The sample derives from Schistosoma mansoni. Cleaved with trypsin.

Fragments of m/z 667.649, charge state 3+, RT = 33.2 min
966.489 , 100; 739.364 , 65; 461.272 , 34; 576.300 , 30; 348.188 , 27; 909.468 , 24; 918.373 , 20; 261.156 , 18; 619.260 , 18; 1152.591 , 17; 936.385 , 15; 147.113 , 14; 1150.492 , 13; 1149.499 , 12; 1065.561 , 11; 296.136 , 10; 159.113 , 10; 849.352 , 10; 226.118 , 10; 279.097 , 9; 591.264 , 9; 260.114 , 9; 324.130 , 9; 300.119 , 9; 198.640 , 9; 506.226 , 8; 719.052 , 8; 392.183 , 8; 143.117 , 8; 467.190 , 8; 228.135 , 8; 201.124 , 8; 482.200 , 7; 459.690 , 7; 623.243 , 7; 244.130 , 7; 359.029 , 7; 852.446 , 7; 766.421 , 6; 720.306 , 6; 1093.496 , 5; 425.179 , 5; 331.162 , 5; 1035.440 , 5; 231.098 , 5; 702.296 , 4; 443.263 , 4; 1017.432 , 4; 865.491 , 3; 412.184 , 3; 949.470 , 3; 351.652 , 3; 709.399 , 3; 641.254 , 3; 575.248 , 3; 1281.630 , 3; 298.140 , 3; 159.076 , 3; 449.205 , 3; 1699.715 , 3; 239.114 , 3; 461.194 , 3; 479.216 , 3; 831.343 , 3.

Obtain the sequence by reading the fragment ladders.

The 3+ precursor at m/z 667.649 corresponds to a neutral mass of 1999.925 Da.

Reading from the C-terminal end, the y series starts at water plus a proton (19.018):
y1 147.113: +128.095 = K
y2 261.156: +114.043 = N
y3 348.188: +87.032 = S
y4 461.272: +113.084 = L/I
y5 576.300: +115.028 = D
y6 739.364: +163.064 = Y
y7 852.446: +113.082 = L/I
y8 909.468: +57.022 = G
y9 966.489: +57.021 = G
y10 1065.561: +99.072 = V
y11 1152.591: +87.030 = S
y12 1281.630: +129.039 = E
MH+ - last y ion: 719.30 = a gap of unknown composition

b ladder, read from the N-terminal end, beginning with a proton (1.007):
b2 159.076: +158.069 = possibly A + S, or G + T (order not shown)
b3 296.136: +137.060 = H
b 482.200: +186.064 = possibly W, or A + D, or E + G (order not shown)
b 619.260: +137.060 = H
b 720.306: +101.046 = T
b 849.352: +129.046 = E
b 936.385: +87.033 = S
b 1035.440: +99.055 = V
b 1149.499: +114.059 = tentatively N, or G + G

Reading, N- to C-terminus: <gap 158.069>H<gap 186.064>HTESVGGLYDLSNK (unresolved stretches are given as masses). L stands for leucine or isoleucine, which have the same mass.

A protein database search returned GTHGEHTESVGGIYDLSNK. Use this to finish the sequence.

158.069 Da is GT, whose residues add up to 158.069.
186.064 Da is GE, whose residues add up to 186.064.
Total: 1999.924 Da calculated, 1999.925 Da from the precursor.

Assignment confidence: high
Fragment assignments: {"147.11": "y1", "159.08": "b2", "201.12": "internal LS", "228.14": "internal GGI", "231.10": "internal TE", "239.11": "internal TH", "244.13": "y2-NH3", "261.16": "y2", "279.10": "internal YD", "296.14": "b3", "324.13": "internal HGE", "331.16": "y3-NH3", "348.19": "y3", "351.65": "b7-H2O^2", "392.18": "internal IYD", "425.18": "b8^2", "443.26": "y4-H2O", "449.21": "internal GIYD", "459.69": "b9-H2O^2", "461.27": "y4", "479.22": "internal YDLS", "482.20": "b5", "575.25": "b12^2", "576.30": "y5", "591.26": "a6", "619.26": "b6", "702.30": "b7-H2O", "720.31": "b7", "739.36": "y6", "831.34": "b8-H2O", "849.35": "b8", "852.45": "y7", "909.47": "y8", "918.37": "b9-H2O", "936.39": "b9", "949.47": "y9-NH3", "966.49": "y9", "1017.43": "b10-H2O", "1035.44": "b10", "1065.56": "y10", "1149.50": "b12", "1150.49": "b12 13C", "1152.59": "y11", "1281.63": "y12"}